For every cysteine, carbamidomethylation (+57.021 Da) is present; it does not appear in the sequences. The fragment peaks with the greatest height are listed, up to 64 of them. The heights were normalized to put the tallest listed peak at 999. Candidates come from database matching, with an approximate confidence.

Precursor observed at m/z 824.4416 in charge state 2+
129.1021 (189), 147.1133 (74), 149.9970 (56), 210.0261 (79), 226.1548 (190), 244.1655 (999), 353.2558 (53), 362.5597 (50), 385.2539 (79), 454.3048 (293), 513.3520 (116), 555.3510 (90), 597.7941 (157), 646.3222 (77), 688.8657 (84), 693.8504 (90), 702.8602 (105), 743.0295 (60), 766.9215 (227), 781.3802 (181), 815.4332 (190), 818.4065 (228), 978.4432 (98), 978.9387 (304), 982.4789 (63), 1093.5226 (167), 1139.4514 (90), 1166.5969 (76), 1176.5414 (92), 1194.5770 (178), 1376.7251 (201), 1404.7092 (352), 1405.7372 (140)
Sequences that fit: {"DSVRDYQTKTPLPK": "good"}
Formula: C72H118N20O24; Theoretical neutral mass: 1646.8628 Da; Mass error: +3.6 ppm; Matched intensity: 68%; Cleavages seen: 6 of 13; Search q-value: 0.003; Precursor neutral mass: 1646.869 Da
Ions assigned:
129.1021 189 y1-H2O
147.1133 74 y1
149.9970 56 ?
210.0261 79 ?
226.1548 190 y2-H2O
244.1655 999 y2
353.2558 53 ?
362.5597 50 ?
385.2539 79 ?
454.3048 293 y4
513.3520 116 ?
555.3510 90 y5
597.7941 157 b10²⁺
646.3222 77 b11²⁺
688.8657 84 ?
693.8504 90 b12-H2O²⁺
702.8602 105 b12²⁺
743.0295 60 ?
766.9215 227 y13²⁺
781.3802 181 ?
815.4332 190 parent-H2O²⁺
818.4065 228 ?
978.4432 98 ?
978.9387 304 ?
982.4789 63 ?
1093.5226 167 b9
1139.4514 90 ?
1166.5969 76 ?
1176.5414 92 b10-H2O
1194.5770 178 b10
1376.7251 201 a12
1404.7092 352 b12
1405.7372 140 ?

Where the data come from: The study's record names Leishmania tarentolae and Trypanosoma cruzi cruzi. Proteolysis: trypsin. Which instrument? Q Exactive.